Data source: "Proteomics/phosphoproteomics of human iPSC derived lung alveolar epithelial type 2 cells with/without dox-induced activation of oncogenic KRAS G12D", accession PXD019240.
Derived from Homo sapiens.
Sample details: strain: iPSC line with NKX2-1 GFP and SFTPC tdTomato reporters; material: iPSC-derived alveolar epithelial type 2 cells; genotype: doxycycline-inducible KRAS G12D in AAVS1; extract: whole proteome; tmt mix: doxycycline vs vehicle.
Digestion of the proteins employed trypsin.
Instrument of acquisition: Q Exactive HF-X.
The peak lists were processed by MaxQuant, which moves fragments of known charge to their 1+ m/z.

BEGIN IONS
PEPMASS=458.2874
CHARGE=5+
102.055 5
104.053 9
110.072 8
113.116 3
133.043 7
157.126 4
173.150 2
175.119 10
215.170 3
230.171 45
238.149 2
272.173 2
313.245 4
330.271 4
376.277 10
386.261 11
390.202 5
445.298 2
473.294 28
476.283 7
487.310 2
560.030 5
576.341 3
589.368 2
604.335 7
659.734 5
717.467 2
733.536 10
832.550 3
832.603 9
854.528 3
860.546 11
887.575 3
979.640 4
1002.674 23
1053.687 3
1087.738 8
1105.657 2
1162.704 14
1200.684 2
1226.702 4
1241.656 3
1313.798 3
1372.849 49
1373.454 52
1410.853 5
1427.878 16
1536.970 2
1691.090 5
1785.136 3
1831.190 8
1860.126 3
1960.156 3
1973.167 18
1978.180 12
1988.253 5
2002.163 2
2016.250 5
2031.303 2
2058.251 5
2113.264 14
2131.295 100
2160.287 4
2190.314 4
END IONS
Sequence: [TMT6plex]-C[Carbamidomethyl]IK[TMT6plex]PNETK[TMT6plex]K[TMT6plex]PR [high, 90%]
Chemical formula: C90[13C]16H183N23[15N]4O25S | Precursor mass error: -0.5 ppm | Backbone bonds with an ion: 6 of 10 | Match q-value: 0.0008 | From protein: Unconventional myosin-Ie (MYO1E, Q12965) | Protein's organism: Homo sapiens | Order not fixed by the main ion series: P4-E6, T7-K9
Peaks accounted for: E immonium 102.06; C(cam) immonium 133.04; y1 175.12; tag ion 230.17; y2 272.17; b1 390.20; a3 832.55; b3 860.55; y5 1087.74; b6 1200.68; y7-NH3 1313.80; y8-NH3 1410.85; y8 1427.88; y9 1785.14; a9 1988.25; b9 2016.25